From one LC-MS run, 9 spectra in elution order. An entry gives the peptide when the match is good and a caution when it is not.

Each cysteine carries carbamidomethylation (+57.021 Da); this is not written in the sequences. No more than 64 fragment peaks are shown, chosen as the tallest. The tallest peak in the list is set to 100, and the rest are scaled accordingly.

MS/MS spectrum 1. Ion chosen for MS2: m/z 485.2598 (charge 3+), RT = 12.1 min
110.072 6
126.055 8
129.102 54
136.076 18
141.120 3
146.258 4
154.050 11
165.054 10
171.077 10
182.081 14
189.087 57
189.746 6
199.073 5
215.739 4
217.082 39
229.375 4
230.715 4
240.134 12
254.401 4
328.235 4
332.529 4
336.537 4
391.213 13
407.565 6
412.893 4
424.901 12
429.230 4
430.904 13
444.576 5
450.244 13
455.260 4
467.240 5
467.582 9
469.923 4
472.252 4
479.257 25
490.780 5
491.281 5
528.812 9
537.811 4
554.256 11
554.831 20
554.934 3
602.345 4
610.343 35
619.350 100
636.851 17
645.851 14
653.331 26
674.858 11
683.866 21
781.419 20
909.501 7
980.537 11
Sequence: SEEKAKKVRSEY
Conf.: very high
Bond coverage: 10 of 11
Labelled peaks: y1 (182.081); y4 (554.256); y5 (653.331); y6 (781.419); y6²⁺ (391.213); y7²⁺ (455.260); y8²⁺ (490.780); y9²⁺ (554.831); y10²⁺ (619.350); y11²⁺ (683.866); b2 (217.082); b9²⁺ (528.812); b11²⁺ (636.851); y10-H2O²⁺ (610.343); y11-H2O²⁺ (674.858); b2-H2O (199.073); a2 (189.087); precursor-H2O³⁺ (479.257); internal KAK (328.235); internal VRSE (472.252); immonium Y (136.076); y8²⁺ isotope (491.281)

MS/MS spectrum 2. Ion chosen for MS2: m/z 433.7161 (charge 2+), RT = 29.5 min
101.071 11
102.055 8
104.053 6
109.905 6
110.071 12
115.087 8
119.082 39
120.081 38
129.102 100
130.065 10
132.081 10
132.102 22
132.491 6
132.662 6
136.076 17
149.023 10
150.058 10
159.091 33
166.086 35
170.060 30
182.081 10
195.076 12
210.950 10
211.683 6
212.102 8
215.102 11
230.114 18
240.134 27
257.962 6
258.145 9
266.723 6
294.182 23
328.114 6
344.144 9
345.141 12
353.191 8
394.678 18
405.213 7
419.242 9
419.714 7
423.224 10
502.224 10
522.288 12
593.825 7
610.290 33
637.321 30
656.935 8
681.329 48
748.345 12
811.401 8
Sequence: TQDVEKF
Conf.: very high
Bond coverage: 5 of 6
Labelled peaks: y1 (166.086); y2 (294.182); y3 (423.224); y4 (522.288); y5 (637.321); b2 (230.114); b3 (345.141); y3-H2O (405.213); y6-NH3 (748.345); b2-H2O (212.102); b3-NH3 (328.114); internal DVE (344.144); immonium Q (101.071); immonium E (102.055); immonium F (120.081)

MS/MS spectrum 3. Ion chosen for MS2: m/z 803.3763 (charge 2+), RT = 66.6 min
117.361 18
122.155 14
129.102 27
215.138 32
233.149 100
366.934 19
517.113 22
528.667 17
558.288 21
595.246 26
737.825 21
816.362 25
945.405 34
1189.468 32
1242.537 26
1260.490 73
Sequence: KVNSEEEEEDALTL
Conf.: high
Bond coverage: 7 of 13
Labelled peaks: y2 (233.149); b5 (558.288); b7 (816.362); b8 (945.405); b10 (1189.468); b10²⁺ (595.246); b11 (1260.490); b13²⁺ (737.825); y2-H2O (215.138)

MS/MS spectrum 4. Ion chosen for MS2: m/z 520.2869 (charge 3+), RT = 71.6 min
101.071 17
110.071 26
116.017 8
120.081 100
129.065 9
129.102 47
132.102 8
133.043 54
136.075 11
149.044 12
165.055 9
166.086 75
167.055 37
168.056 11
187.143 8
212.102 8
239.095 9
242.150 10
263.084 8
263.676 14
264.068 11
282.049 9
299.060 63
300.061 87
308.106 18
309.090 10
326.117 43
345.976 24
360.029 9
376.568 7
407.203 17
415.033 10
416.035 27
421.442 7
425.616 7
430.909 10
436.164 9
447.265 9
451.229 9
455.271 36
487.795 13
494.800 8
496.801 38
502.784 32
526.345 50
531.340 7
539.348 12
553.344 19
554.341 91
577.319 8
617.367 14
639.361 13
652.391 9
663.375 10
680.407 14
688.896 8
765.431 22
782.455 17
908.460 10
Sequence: LRANVPNKVIQCF
Conf.: very high
Bond coverage: 9 of 12
Labelled peaks: y1 (166.086); y2 (326.117); y7 (908.460); b4 (455.271); b5 (554.341); b7 (765.431); b8²⁺ (447.265); b9²⁺ (496.801); b10²⁺ (553.344); b11²⁺ (617.367); y2-H2O (308.106); y3-H2O (436.164); b9-H2O²⁺ (487.795); a5 (526.345); internal PNKVIQ (680.407); immonium Q (101.071); immonium F (120.081); immonium C(cam) (133.043)

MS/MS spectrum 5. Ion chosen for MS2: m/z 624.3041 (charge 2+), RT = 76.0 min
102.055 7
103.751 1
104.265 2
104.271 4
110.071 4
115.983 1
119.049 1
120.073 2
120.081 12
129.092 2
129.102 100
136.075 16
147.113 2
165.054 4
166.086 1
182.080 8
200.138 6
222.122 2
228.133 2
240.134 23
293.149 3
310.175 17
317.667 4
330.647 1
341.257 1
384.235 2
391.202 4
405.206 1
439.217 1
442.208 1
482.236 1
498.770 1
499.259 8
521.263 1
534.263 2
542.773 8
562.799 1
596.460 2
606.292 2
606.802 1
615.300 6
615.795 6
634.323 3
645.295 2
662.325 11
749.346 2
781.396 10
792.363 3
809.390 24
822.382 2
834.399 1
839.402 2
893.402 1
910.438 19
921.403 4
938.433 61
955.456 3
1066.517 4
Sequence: NLRDYFEKY
Conf.: very high
Bond coverage: 7 of 8
Labelled peaks: y1 (182.080); y2 (310.175); y3 (439.217); y5 (749.346); b2 (228.133); b3 (384.235); b4 (499.259); b5 (662.325); b6 (809.390); b7 (938.433); b8 (1066.517); y2-NH3 (293.149); b4-NH3 (482.236); b5-NH3 (645.295); b6-NH3 (792.363); b7-NH3 (921.403); a2 (200.138); a6 (781.396); a7 (910.438); precursor-H2O²⁺ (615.300); precursor-NH3²⁺ (615.795); immonium E (102.055); immonium F (120.081); immonium Y (136.075)

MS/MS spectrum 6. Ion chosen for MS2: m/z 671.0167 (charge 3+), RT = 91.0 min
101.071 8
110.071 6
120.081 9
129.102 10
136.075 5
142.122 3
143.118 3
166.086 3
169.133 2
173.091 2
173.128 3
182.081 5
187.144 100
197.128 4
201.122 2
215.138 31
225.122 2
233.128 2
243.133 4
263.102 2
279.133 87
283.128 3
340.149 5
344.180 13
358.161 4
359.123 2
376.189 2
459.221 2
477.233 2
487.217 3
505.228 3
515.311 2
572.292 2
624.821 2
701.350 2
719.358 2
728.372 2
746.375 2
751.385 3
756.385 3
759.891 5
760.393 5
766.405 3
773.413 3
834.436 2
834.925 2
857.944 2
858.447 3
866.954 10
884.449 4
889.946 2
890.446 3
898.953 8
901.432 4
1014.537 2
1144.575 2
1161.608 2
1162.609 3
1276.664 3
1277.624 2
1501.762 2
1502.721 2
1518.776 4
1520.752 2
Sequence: TIEIDFLQKKSIDSNPY
Conf.: high
Bond coverage: 6 of 16
Labelled peaks: y1 (182.081); y2 (279.133); y14²⁺ (834.436); y15²⁺ (898.953); b2 (215.138); b3 (344.180); b5 (572.292); b6 (719.358); b15²⁺ (866.954); y15-H2O²⁺ (889.946); y15-NH3²⁺ (890.446); b2-H2O (197.128); b6-H2O (701.350); b15-H2O²⁺ (857.944); b15-NH3²⁺ (858.447); a2 (187.144); internal SI-CO (173.128); internal SI (201.122); internal IE-H2O (225.122); internal IE (243.133); internal DF (263.102); internal EID-H2O (340.149); internal EID (358.161); internal IDF (376.189); internal EIDF (505.228); immonium Q (101.071); immonium F (120.081); immonium Y (136.075)

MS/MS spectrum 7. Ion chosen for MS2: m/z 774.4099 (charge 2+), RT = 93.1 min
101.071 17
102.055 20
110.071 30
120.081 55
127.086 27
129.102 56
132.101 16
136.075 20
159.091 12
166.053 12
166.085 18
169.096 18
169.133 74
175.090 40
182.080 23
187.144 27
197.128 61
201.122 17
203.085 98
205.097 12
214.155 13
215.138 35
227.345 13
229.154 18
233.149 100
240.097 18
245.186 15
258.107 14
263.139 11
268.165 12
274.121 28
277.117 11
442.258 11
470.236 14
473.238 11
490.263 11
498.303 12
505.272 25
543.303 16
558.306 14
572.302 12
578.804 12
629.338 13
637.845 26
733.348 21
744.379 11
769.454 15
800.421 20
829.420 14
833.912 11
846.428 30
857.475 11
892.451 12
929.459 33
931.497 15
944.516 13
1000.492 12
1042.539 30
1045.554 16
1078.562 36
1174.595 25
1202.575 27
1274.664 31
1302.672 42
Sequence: AMAPVFEQKAEITL
Conf.: very high
Bond coverage: 7 of 13
Labelled peaks: y1 (132.101); y2 (233.149); y8 (931.497); y9 (1078.562); y11 (1274.664); y11²⁺ (637.845); b2 (203.085); b3 (274.121); b5 (470.236); b11 (1202.575); y2-H2O (215.138); y11-NH3²⁺ (629.338); a2 (175.090); internal KAEI (442.258); internal PVFE (473.238); immonium Q (101.071); immonium E (102.055); immonium F (120.081)

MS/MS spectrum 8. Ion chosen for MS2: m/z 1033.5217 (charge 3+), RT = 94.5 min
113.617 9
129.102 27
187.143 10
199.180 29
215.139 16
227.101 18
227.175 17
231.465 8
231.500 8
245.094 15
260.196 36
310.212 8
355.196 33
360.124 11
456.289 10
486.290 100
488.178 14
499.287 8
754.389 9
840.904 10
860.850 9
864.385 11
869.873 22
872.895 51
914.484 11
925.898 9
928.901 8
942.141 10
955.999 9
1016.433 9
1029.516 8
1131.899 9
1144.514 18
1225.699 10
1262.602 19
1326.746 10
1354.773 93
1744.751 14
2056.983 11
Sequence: LLTTFPRPVTVEPM[Oxidation]DQLDDEEGLPEKL
Conf.: low
Labelled peaks: y2 (260.196); y4 (486.290); y8 (914.484); y9 (1029.516); y15²⁺ (872.895); b2 (227.175); b12 (1354.773); y15-CH4SO²⁺ (840.904); y15-NH3²⁺ (864.385); y16-NH3²⁺ (928.901); b3-H2O (310.212); a2 (199.180); internal LT-CO (187.143); internal LT (215.139); internal EP (227.101); internal PM[Oxidation] (245.094); internal PEK (355.196); internal PM[Oxidation]D (360.124); internal PM[Oxidation]DQ (488.178)

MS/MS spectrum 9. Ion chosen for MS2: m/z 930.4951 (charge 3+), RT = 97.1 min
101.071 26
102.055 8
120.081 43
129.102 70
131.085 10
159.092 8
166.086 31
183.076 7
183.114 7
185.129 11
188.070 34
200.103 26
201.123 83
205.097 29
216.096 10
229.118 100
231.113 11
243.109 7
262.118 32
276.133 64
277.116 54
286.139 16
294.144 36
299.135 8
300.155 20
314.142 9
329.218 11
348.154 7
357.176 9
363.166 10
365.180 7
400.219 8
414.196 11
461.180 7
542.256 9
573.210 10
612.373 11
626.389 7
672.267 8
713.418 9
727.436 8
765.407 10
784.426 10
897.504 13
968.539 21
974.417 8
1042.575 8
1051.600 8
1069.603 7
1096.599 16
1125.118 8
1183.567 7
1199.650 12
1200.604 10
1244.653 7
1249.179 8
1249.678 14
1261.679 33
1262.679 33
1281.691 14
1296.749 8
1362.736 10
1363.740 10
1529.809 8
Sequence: VEANQM[Oxidation]LGDLIKVTPSSKIVGDLAQF
Conf.: high
Bond coverage: 11 of 25
Labelled peaks: y1 (166.086); y2 (294.144); y3 (365.180); y12 (1261.679); y13 (1362.736); b2 (229.118); b3 (300.155); b4 (414.196); b5 (542.256); b9 (974.417); b11 (1200.604); y2-H2O (276.133); y2-NH3 (277.116); y3-NH3 (348.154); y12-NH3 (1244.653); y20-NH3²⁺ (1042.575); b6-NH3 (672.267); b11-NH3 (1183.567); a2 (201.123); internal LA (185.129); internal AQ (200.103); internal NQ (243.109); internal LGD (286.139); internal KVT (329.218); internal GDLA (357.176); internal PSSK (400.219); internal ANQM[Oxidation] (461.180); internal PSSKIV (612.373); immonium Q (101.071); immonium E (102.055); immonium F (120.081); y12 isotope (1262.679); y13 isotope (1363.740)

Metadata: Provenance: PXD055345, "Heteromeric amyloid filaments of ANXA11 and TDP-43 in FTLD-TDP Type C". Sample species: Homo sapiens. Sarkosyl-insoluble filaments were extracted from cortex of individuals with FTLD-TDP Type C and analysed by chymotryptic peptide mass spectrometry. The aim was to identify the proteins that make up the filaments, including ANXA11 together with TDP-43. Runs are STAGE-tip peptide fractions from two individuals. Conditions of this sample: material: prefrontal cortex, sarkosyl-insoluble filament extract; clinical group: FTLD-TDP type C; extract: sarkosyl-insoluble, chymotrypsin digest; fraction: 5. Digested with chymotrypsin. Instrument: Q Exactive Plus (fragmentation by HCD).